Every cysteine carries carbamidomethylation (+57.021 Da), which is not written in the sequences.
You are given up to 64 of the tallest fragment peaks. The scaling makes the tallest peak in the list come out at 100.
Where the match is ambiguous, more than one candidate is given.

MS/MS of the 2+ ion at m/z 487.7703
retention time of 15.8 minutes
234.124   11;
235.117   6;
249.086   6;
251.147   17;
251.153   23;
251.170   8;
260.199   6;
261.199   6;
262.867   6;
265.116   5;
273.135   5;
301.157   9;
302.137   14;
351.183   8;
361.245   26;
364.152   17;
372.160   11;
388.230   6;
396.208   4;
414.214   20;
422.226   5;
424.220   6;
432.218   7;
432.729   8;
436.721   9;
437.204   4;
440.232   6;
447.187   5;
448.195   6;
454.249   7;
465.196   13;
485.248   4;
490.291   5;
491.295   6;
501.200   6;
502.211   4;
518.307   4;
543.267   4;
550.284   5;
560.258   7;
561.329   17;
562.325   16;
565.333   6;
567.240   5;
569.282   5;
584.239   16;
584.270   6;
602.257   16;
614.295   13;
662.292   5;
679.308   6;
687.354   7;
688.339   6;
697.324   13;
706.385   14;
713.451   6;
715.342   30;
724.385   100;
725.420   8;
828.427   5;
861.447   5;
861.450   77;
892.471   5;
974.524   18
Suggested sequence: LHYAETLK - secure
Modified residues: none
Elemental formula: C45H71N11O13
Mass error: +2.8 ppm
Backbone bonds with an ion: 7 of 7
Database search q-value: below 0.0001
From protein: Cfa, cyclopropane-fatty-acyl-phospholipid synthase (cfa, Q57ER6)
Taxon: Brucella abortus
Residues whose order the peaks leave open: none
Peak identities: b4-H2O(2+) at 234.12 | b2 at 251.15 | y2 at 260.20 | int(AET) at 302.14 | y3 at 361.25 | int(YAE) at 364.15 | b3-H2O at 396.21 | b3 at 414.21 | y7-H2O(2+) at 422.23 | int(YAET) at 465.20 | b4 at 485.25 | y4 at 490.29 | y5 at 561.33 | b5 at 614.30 | b6-H2O at 697.32 | y6-H2O at 706.39 | b6 at 715.34 | y6 at 724.39 | b7 at 828.43 | y7 at 861.45

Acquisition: The sample under study is from Brucella abortus. Cleavage enzyme: trypsin. For these measurements the instrument was timsTOF Pro.